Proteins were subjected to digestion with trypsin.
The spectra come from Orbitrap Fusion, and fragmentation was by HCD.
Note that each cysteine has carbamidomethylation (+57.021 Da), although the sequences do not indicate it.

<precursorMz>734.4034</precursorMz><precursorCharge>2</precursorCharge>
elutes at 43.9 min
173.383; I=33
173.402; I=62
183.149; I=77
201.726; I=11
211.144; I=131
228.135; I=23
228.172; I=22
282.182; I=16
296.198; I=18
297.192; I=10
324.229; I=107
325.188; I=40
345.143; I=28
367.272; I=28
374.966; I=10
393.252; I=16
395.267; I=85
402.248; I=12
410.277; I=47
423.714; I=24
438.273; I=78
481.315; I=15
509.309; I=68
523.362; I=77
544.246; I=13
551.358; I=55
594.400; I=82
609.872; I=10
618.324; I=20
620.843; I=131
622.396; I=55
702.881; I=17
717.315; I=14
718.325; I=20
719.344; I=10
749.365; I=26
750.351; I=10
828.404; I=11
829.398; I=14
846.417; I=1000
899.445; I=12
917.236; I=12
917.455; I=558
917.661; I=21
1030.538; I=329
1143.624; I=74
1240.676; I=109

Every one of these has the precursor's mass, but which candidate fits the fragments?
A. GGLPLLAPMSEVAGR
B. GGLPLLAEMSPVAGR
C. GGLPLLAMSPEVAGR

(A)

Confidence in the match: 0.99
Ion assignments:
402.248 y4
618.324 y6
749.365 y7
846.417 y8
423.714 y8^2
917.455 y9
1030.538 y10
1143.624 y11
1240.676 y12
620.843 y12^2
228.135 b3
325.188 b4
438.273 b5
551.358 b6
622.396 b7
828.404 y8-H2O
829.398 y8-NH3
899.445 y9-H2O
297.192 a4
410.277 a5
523.362 a6
594.400 a7
183.149 LP-CO internal
211.144 LP internal
282.182 LAP internal
324.229 LPL internal
395.267 PLLA internal
544.246 PMSEV internal